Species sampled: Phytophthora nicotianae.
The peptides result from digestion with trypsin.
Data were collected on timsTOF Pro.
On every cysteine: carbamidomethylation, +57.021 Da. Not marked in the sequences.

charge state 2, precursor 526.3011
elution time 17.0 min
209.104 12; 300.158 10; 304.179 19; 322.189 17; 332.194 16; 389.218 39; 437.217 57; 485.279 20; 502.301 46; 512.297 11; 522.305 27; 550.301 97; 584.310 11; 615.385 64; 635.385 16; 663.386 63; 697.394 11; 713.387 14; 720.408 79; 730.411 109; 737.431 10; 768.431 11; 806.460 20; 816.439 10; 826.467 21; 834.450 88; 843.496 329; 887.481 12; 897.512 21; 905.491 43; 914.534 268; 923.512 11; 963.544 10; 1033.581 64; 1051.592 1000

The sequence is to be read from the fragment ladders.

A neutral mass of 1050.588 Da follows from the precursor at m/z 526.3011 with charge 2+.

y series (read from the C-terminus; start 19.018, water plus a proton):
y(n) 332.194: +313.176 = a stretch of undetermined residues
y(n) 389.218: +57.024 = G
y(n) 502.301: +113.083 = L/I
y(n) 615.385: +113.084 = L/I
y(n) 730.411: +115.026 = D
y(n) 843.496: +113.085 = L/I
y(n) 914.534: +71.038 = A
From the final y ion to the whole peptide (MH+): 137.06 = H

From the N-terminus, the b series, with one proton (1.007) as its origin:
b2 209.104: +208.097 = maybe A + H; order not shown
b3 322.189: +113.085 = L/I
b4 437.217: +115.028 = D
b5 550.301: +113.084 = L/I
b6 663.386: +113.085 = L/I
b7 720.408: +57.022 = G
b8 834.450: +114.042 = N
b9 905.491: +71.041 = A
Delta mass, final b ion to full peptide (MH+ minus water): 128.09 = K

The matching sequence is HALDILGNAK, which has a calculated mass of 1050.582 Da. Note that the steps do not separate L from I.

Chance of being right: 0.99
Assignments:
precursor 1051.592
y8 843.496
y9 914.534
y7 730.411
b5 550.301
b8 834.450
b7 720.408
y6 615.385
b6 663.386
b4 437.217
y5 502.301
b9 905.491
y4 389.218
a5 522.305
y8-NH3 826.467
y9-NH3 897.512
a8 806.460
y5-NH3 485.279
b3-H2O 304.179
b3 322.189
y3 332.194
y7-NH3 713.387
b9-H2O 887.481
b2 209.104
internal ALD 300.158
b8-H2O 816.439